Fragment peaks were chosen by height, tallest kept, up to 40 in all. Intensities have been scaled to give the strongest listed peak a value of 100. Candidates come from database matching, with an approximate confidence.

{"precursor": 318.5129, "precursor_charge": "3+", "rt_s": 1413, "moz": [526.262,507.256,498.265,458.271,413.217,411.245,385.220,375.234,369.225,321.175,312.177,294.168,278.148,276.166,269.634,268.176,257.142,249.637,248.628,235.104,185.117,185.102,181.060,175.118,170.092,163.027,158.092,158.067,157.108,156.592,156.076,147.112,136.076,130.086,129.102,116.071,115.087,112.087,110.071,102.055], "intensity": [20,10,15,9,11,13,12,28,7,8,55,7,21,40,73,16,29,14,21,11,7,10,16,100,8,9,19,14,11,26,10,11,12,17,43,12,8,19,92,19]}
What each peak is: 175.12 (y1); 312.18 (y2); 156.59 (y2++); 411.25 (y3); 369.23 (y6++); 157.11 (y1-H2O); 158.09 (y1-NH3); 294.17 (y2-H2O); 526.26 (b5-NH3); 110.07 (immonium H); 112.09 (immonium R-NH3)
ID: TDRVAVHR (confidence 99%)
Molecular formula: C39H68N16O12 | Error: -3.5 ppm | Matched intensity: 42% | Backbone bonds with an ion: 4 of 7 | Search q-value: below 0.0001 | Species: Mycobacterium tuberculosis | Residues the ladder does not order: T1-D2, R3-A5

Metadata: The study covers Mycobacterium tuberculosis and Homo sapiens. Digest: trypsin. How were the spectra acquired? On Q Exactive, using HCD.